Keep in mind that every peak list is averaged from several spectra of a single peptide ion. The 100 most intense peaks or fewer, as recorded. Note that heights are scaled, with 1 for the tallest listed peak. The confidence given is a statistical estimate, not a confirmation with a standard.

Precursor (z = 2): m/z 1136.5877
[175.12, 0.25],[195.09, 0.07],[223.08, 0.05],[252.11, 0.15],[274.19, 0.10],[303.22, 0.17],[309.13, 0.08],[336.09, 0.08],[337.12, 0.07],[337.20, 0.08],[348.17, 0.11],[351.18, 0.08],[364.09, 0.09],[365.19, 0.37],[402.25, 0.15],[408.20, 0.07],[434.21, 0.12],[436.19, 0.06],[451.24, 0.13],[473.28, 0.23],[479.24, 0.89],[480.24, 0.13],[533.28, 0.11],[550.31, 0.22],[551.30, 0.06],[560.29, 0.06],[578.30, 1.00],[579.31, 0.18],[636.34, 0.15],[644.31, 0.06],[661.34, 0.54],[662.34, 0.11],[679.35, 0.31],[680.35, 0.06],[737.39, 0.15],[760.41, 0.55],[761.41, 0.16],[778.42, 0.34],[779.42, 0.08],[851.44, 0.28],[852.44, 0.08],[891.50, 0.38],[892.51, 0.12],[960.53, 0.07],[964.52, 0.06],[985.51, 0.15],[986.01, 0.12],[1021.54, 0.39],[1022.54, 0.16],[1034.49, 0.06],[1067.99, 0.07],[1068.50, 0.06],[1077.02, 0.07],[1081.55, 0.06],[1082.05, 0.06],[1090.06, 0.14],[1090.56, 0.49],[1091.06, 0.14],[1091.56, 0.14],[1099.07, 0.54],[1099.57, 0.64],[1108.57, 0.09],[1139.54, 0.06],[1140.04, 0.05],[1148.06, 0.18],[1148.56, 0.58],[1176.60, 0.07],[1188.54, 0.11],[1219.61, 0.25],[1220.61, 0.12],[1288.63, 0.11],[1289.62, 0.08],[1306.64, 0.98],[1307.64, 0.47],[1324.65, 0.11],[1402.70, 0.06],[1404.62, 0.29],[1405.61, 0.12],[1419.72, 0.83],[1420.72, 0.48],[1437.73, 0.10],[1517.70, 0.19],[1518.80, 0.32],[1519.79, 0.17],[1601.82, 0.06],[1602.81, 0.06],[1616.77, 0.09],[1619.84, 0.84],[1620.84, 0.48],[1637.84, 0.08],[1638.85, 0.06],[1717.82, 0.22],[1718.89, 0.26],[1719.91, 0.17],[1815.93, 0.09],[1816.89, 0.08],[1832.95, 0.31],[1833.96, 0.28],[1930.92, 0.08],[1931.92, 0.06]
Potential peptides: {"(cam)-LGHNVTVISES(cam)GINTYAQVR": 0.70, "LGH(cam)NVTVISES(cam)GINTYAQVR": 0.30}
Organism: Escherichia coli
Ion assignments for the leading candidate:
ion	m/z
y1	175.12
y2	274.19
y3	402.25
y4	473.28
y5	636.34
y6	737.39
y7	851.44
y8	964.52
y9	1021.54
b3	365.19
b4	479.24
b5	578.30
b6	679.35
b7	778.42
b8	891.50
y10-NH3	1148.56
b5-H2O	560.29
b6-H2O	661.34
b7-H2O	760.41
b9-H2O	960.53
a3	337.20
a4	451.24
a5	550.31
int GH	195.09
int HN	252.11
int GHN	309.13
int HNV	351.18
int GHNV	408.20
b4 M+1	480.24
b5 M+1	579.31
b6-H2O M+1	662.34
b6 M+1	680.35
b7-H2O M+1	761.41
b7 M+1	779.42
y7 M+1	852.44
b8 M+1	892.51
y9 M+1	1022.54

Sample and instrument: The sample analysed here came from Escherichia coli. Fragmentation used: HCD.